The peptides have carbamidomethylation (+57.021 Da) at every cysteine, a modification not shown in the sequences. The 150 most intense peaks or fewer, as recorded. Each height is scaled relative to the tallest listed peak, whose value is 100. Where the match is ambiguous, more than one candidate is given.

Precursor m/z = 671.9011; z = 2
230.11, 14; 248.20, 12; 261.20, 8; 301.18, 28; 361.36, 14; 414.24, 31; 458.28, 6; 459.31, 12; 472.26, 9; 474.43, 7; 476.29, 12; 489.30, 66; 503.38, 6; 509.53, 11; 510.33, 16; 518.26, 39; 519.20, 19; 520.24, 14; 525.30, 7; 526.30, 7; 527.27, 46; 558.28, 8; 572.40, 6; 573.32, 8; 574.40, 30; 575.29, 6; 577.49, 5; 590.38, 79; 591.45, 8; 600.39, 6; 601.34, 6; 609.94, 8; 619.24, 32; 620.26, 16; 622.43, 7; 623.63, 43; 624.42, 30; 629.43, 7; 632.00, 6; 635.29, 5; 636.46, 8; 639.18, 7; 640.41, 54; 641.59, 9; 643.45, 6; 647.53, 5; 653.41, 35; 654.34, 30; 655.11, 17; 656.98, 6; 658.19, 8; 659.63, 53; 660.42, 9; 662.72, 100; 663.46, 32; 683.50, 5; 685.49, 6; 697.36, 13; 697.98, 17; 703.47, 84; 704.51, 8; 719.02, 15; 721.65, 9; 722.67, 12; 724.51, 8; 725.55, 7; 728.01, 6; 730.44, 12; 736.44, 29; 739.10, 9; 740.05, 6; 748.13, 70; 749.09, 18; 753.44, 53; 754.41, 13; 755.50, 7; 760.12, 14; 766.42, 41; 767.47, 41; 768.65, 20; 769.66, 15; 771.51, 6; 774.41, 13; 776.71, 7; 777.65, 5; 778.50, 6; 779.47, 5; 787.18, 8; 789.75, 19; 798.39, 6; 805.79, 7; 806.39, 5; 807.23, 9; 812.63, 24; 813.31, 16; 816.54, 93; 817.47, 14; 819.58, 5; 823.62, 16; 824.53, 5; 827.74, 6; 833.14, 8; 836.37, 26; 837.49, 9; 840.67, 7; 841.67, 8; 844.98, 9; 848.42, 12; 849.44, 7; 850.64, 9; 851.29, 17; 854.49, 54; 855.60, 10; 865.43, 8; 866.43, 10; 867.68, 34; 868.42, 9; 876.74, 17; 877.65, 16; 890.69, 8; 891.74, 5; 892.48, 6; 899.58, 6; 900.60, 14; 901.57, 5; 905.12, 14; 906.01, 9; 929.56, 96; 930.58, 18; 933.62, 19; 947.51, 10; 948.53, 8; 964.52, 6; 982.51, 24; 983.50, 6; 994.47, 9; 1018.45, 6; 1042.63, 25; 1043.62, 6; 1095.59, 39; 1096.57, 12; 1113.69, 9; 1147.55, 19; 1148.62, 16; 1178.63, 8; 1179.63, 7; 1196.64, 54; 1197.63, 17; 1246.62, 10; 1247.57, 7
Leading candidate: NDALLLLTQLTK 0.99
Elemental formula: C60H107N15O19
Error: +0.7 ppm
Matched intensity: 45%
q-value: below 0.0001
Measured neutral mass: 1341.788 Da
Fragment ions: [(662.72, "precursor-H2O 2+"), (929.56, "y8"), (816.54, "y7"), (703.47, "y6"), (590.38, "y5"), (489.30, "y4"), (854.49, "b8"), (1196.64, "b11"), (640.41, "b6"), (753.44, "b7"), (527.27, "b5"), (1095.59, "b10"), (414.24, "b4"), (736.44, "b7-NH3"), (301.18, "b3"), (1042.63, "y9"), (982.51, "b9"), (930.58, "y8 iso1"), (1197.63, "b11 iso1"), (510.33, "b5-NH3"), (230.11, "b2"), (817.47, "y7 iso1"), (361.36, "y3"), (754.41, "b7 iso1"), (1096.57, "b10 iso1"), (248.20, "y2"), (855.60, "b8 iso1"), (472.26, "y4-NH3"), (1113.69, "y10"), (641.59, "b6 iso1"), (1178.63, "b11-H2O"), (591.45, "y5 iso1"), (704.51, "y6 iso1"), (573.32, "y5-NH3"), (622.43, "b6-H2O"), (964.52, "b9-H2O"), (1043.62, "y9 iso1"), (685.49, "y6-H2O"), (572.40, "y5-H2O"), (983.50, "b9 iso1")]

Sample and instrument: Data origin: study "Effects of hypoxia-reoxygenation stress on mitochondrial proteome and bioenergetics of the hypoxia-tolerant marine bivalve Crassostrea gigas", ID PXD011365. The sample comes from Magallana gigas. Sample conditions: material: gill mitochondria; extract: phosphoprotein-enriched mitochondrial proteins. Peptides were produced with trypsin as the protease. Fragment m/z values are accurate only to about 0.5.